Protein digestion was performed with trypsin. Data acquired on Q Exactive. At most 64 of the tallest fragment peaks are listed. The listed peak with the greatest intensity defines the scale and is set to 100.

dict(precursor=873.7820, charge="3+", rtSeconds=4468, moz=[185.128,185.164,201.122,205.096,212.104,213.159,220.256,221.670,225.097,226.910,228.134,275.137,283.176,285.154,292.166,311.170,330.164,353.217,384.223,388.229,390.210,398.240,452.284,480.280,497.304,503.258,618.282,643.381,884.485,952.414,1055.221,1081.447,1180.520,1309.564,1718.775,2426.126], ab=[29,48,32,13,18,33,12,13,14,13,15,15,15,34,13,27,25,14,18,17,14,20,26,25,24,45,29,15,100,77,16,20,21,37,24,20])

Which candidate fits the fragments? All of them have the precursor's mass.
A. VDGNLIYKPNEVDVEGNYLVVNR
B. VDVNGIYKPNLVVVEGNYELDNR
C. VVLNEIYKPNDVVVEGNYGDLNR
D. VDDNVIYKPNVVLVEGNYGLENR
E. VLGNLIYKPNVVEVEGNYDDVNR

Option E, VLGNLIYKPNVVEVEGNYDDVNR. Matched b and y ions per candidate: 1 for A, 0 for B, 1 for C, 0 for D and 10 for E.

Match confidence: 99%
Peak assignments: 388.229 y3, 503.258 y4, 618.282 y5, 952.414 y8, 1081.447 y9, 1180.520 y10, 1309.564 y11, 213.159 b2, 384.223 b4, 497.304 b5, 480.280 b5-NH3, 185.164 a2, 212.104 internal-PN, 228.134 internal-NL, 285.154 internal-LGN, 292.166 internal-YK, 311.170 internal-PNV, 398.240 internal-LGNL